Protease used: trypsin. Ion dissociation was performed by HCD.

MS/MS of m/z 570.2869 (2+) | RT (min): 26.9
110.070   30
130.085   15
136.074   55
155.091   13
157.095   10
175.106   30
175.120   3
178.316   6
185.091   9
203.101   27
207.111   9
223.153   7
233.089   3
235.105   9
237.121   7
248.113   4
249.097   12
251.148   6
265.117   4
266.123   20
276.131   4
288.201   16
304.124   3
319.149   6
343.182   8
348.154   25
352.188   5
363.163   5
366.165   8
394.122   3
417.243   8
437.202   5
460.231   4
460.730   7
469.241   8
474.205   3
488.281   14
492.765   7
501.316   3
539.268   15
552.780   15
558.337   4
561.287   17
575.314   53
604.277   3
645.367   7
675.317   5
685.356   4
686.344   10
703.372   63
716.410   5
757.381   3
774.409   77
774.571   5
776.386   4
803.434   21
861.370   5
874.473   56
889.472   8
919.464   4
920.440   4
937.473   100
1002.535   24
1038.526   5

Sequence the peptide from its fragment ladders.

Precursor neutral mass is 1138.559 Da (m/z 570.2869, charge state 2+).

Stepping through the y ions from the C-terminus, beginning from water plus a proton (19.018):
y1 175.120: +156.102 = R
y2 288.201: +113.081 = L/I
y3 417.243: +129.042 = possibly E
y4 488.281: +71.038 = A
y5 575.314: +87.033 = S
y6 703.372: +128.058 = Q
y7 774.409: +71.037 = A
y8 937.473: +163.064 = Y
y9 1038.526: +101.053 = T
Remainder from the last y ion to MH+: 101.04 = T

With a proton (1.007) as the starting point, the b ladder from the N-terminus reads:
b2 203.101: +202.094 = possibly A + M, or T + T
b3 366.165: +163.064 = Y
b4 437.202: +71.037 = A

So far the sequence reads TTYAQSA{129.042}LR, with masses in place of the unread parts. L stands for leucine or isoleucine, which have the same mass.

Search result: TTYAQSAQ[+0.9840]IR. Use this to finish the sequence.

Gap 129.042 -> Q[+0.9840] (129.043)
Calculated mass 1138.562 Da; observed 1138.559 Da.

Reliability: very high, 99%
Fragment annotation: 175.120 (y1), 288.201 (y2), 417.243 (y3), 488.281 (y4), 575.314 (y5), 703.372 (y6), 352.188 (y6^2), 774.409 (y7), 937.473 (y8), 469.241 (y8^2), 1038.526 (y9), 203.101 (b2), 366.165 (b3), 437.202 (b4), 685.356 (y6-H2O), 686.344 (y6-NH3), 343.182 (y6-H2O^2), 757.381 (y7-NH3), 919.464 (y8-H2O), 920.440 (y8-NH3), 460.231 (y8-H2O^2), 460.730 (y8-NH3^2), 185.091 (b2-H2O), 348.154 (b3-H2O), 175.106 (a2), 561.287 (p-H2O^2), 207.111 (internal YA-CO), 235.105 (internal YA), 237.121 (internal TY-CO), 265.117 (internal TY), 363.163 (internal YAQ), 136.074 (Imm-Y)